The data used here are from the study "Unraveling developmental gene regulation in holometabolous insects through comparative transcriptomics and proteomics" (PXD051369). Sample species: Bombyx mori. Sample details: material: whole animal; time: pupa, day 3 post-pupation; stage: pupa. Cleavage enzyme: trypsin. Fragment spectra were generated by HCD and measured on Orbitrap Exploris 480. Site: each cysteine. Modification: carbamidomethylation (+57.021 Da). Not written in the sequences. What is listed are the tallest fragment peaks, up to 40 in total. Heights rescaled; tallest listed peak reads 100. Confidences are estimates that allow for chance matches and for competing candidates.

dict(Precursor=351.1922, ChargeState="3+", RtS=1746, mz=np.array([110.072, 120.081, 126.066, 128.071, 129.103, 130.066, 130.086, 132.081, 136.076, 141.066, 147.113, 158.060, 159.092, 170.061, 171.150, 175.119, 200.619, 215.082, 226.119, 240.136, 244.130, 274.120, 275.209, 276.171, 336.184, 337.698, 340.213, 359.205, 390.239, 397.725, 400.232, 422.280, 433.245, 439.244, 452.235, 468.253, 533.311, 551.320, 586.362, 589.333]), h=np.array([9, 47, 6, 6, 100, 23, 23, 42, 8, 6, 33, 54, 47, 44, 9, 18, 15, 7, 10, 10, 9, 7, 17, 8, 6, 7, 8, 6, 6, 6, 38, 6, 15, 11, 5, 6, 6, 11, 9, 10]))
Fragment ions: 147.113 y1 +K; 275.209 y2 +K; 422.280 y3 +F; 551.320 y4 +E; 340.213 y5^2+ +K; 397.725 y6^2+ +D; 433.245 y7^2+ +A; 129.103 y1-H2O; 130.086 y1-NH3; 533.311 y4-H2O; 120.081 imm F; 159.092 imm W
Best hit: WADKEFKK (firm)
PTMs: none
Calculated mass: 1050.5498 Da
Protein's organism: Bombyx mori
Neutral mass: 1050.555 Da